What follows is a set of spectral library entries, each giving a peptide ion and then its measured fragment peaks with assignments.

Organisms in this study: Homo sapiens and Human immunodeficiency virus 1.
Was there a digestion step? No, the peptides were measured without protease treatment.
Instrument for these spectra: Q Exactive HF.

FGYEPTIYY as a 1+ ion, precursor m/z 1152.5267
m/z 181.097 I 0.10 (PT-H2O internal)
m/z 199.108 I 0.09 (PT internal)
m/z 277.155 I 0.06 (IY internal)
m/z 284.197 I 0.04
m/z 293.113 I 0.07 (YE internal)
m/z 294.181 I 0.26 (PTI-H2O internal)
m/z 310.140 I 0.03
m/z 312.192 I 0.26 (PTI internal)
m/z 345.145 I 0.05 (y2)
m/z 350.135 I 0.05 (GYE internal)
m/z 368.161 I 0.10 (b3)
m/z 395.229 I 0.06
m/z 405.213 I 0.05
m/z 423.224 I 0.12
m/z 441.234 I 0.03 (EPTI internal)
m/z 447.260 I 0.13
m/z 457.245 I 0.05
m/z 458.229 I 0.05 (y3)
m/z 459.260 I 0.04
m/z 469.208 I 0.06 (a4)
m/z 475.255 I 0.24 (PTIY internal)
m/z 479.193 I 0.03 (b4-H2O)
m/z 497.203 I 0.29 (b4)
m/z 498.271 I 0.03
m/z 559.276 I 0.04 (y4)
m/z 565.266 I 0.15
m/z 570.292 I 0.04
m/z 582.293 I 0.03
m/z 586.287 I 0.08
m/z 594.256 I 0.05 (b5)
m/z 604.294 I 0.04
m/z 610.287 I 0.10
m/z 615.245 I 0.03
m/z 627.314 I 0.05
m/z 632.271 I 0.04
m/z 638.318 I 0.06 (y5-H2O)
m/z 643.309 I 0.05
m/z 645.325 I 0.03
m/z 651.350 I 0.03
m/z 656.329 I 1.00 (y5)
m/z 660.266 I 0.07
m/z 661.330 I 0.06
m/z 677.293 I 0.16 (b6-H2O)
m/z 679.345 I 0.08
m/z 693.325 I 0.03
m/z 695.304 I 0.17 (b6)
m/z 728.328 I 0.03
m/z 745.354 I 0.05
m/z 762.382 I 0.07
m/z 764.363 I 0.05
m/z 772.367 I 0.03
m/z 773.349 I 0.03
m/z 780.393 I 0.24 (a7)
m/z 785.371 I 0.04 (y6)
m/z 790.376 I 0.56 (b7-H2O)
m/z 808.388 I 0.64 (b7)
m/z 824.392 I 0.03
m/z 840.355 I 0.03
m/z 842.409 I 0.03
m/z 858.366 I 0.03
m/z 943.457 I 0.07 (a8)
m/z 953.441 I 0.18 (b8-H2O)
m/z 971.452 I 0.27 (b8)
m/z 1134.515 I 0.03 (p-H2O)
Estimated confidence: high

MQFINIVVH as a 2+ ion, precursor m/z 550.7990
m/z 84.044 I 0.05 (immonium Q-NH3)
m/z 84.081 I 0.13
m/z 86.097 I 0.34 (immonium L/I)
m/z 101.071 I 0.03 (immonium Q)
m/z 104.053 I 1.00 (immonium M)
m/z 104.071 I 0.02
m/z 110.071 I 0.14 (immonium H)
m/z 120.081 I 0.17 (immonium F)
m/z 129.102 I 0.18
m/z 136.076 I 0.14
m/z 149.074 I 0.32
m/z 156.077 I 0.41 (y1)
m/z 159.113 I 0.04
m/z 165.055 I 0.03
m/z 166.053 I 0.11
m/z 166.087 I 0.04
m/z 182.081 I 0.06
m/z 183.149 I 0.03
m/z 185.165 I 0.03
m/z 200.140 I 0.04 (IN-CO internal)
m/z 226.053 I 0.02
m/z 228.135 I 0.10 (IN internal)
m/z 233.165 I 0.07 (FI-CO internal)
m/z 237.135 I 0.04 (y2-H2O)
m/z 243.080 I 0.27 (b2-NH3)
m/z 255.145 I 0.34 (y2)
m/z 260.107 I 0.70 (b2)
m/z 261.160 I 0.03 (FI internal)
m/z 263.139 I 0.11
m/z 265.122 I 0.02
m/z 276.135 I 0.02 (QF internal)
m/z 327.203 I 0.13 (NIV internal)
m/z 341.218 I 0.05 (INI internal)
m/z 354.214 I 0.18 (y3)
m/z 375.203 I 0.15 (FIN internal)
m/z 390.148 I 0.03 (b3-NH3)
m/z 393.126 I 0.03
m/z 407.175 I 0.19 (b3)
m/z 423.198 I 0.02
m/z 426.271 I 0.07 (NIVV internal)
m/z 440.287 I 0.06 (INIV internal)
m/z 460.292 I 0.07
m/z 463.215 I 0.04
m/z 467.298 I 0.06 (y4)
m/z 474.272 I 0.05
m/z 486.235 I 0.02
m/z 488.287 I 0.14 (FINI internal)
m/z 495.271 I 0.02
m/z 511.234 I 0.02
m/z 539.355 I 0.03
m/z 542.334 I 0.02
m/z 559.361 I 0.04
m/z 570.329 I 0.04
m/z 573.340 I 0.04
m/z 581.341 I 0.18 (y5)
m/z 587.356 I 0.12
m/z 599.319 I 0.06
m/z 669.397 I 0.02
m/z 686.424 I 0.05
m/z 694.425 I 0.17 (y6)
m/z 841.493 I 0.28 (y7)
m/z 915.460 I 0.04
m/z 951.541 I 0.15
m/z 952.526 I 0.05 (y8-NH3)
Estimated confidence: high